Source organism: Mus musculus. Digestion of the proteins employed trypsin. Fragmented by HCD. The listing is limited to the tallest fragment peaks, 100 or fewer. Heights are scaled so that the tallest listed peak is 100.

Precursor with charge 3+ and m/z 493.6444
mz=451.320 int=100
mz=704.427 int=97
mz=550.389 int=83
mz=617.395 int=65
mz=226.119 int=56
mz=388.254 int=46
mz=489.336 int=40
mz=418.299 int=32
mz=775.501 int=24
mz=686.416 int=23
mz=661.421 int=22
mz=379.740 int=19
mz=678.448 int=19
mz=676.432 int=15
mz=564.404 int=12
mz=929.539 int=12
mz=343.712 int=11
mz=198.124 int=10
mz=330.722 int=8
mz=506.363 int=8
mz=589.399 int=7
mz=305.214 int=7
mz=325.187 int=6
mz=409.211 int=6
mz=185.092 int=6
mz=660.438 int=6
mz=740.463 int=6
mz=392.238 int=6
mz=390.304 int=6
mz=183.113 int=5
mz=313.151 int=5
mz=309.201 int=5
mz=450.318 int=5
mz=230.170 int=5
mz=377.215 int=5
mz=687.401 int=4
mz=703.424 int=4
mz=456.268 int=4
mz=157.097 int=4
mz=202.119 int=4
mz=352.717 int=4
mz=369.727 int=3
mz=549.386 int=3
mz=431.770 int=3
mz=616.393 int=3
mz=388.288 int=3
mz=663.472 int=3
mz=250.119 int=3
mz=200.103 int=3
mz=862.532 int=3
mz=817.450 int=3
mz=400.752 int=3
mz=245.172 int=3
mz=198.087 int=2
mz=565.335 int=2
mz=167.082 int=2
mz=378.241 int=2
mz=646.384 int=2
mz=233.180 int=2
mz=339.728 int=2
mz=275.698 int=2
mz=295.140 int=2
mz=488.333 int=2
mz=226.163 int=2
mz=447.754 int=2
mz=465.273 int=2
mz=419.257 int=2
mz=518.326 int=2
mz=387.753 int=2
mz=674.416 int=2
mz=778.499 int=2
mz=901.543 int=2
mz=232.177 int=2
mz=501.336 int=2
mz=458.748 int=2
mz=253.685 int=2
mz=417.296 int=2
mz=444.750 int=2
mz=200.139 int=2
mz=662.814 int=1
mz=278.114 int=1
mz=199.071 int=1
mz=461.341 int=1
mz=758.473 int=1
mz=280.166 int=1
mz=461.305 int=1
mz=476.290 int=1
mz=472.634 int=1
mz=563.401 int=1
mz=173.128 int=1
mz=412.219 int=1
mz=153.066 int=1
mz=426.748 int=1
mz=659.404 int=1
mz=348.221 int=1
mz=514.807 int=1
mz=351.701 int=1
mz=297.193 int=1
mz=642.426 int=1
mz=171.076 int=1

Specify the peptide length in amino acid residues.
Number of residues: 8.

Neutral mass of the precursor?
1477.911 Da, which is the difference m/z − 1.00728 multiplied by 3.

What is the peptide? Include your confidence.
[TMTpro]-LAQSPQVK[TMTpro], secure

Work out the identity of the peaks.
451.320 = y(1) | 226.163 = y(1)²⁺ | 550.389 = y(2) | 275.698 = y(2)²⁺ | 678.448 = y(3) | 339.728 = y(3)²⁺ | 775.501 = y(4) | 388.254 = y(4)²⁺ | 862.532 = y(5) | 431.770 = y(5)²⁺ | 418.299 = b(1) | 489.336 = b(2) | 617.395 = b(3) | 704.427 = b(4) | 929.539 = b(6) | 660.438 = y(3)-H2O | 661.421 = y(3)-NH3 | 758.473 = y(4)-NH3 | 379.740 = y(4)-NH3²⁺ | 686.416 = b(4)-H2O | 687.401 = b(4)-NH3 | 390.304 = a(1) | 461.341 = a(2) | 589.399 = a(3) | 676.432 = a(4) | 901.543 = a(6) | 157.097 = internal SP-CO | 167.082 = internal SP-H2O | 185.092 = internal SP | 198.124 = internal PQ-CO | 200.103 = internal AQ | 226.119 = internal PQ | 295.140 = internal QSP-H2O | 313.151 = internal QSP | 325.187 = internal PQV | 412.219 = internal SPQV | 305.214 = whole tag

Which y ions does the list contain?
y1, y2, y3, y4 and y5.

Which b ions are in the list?
b1, b2, b3, b4 and b6.

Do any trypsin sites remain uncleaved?
Zero missed sites.

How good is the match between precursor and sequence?
The error is 0.0 ppm, given a calculated m/z of 493.6444.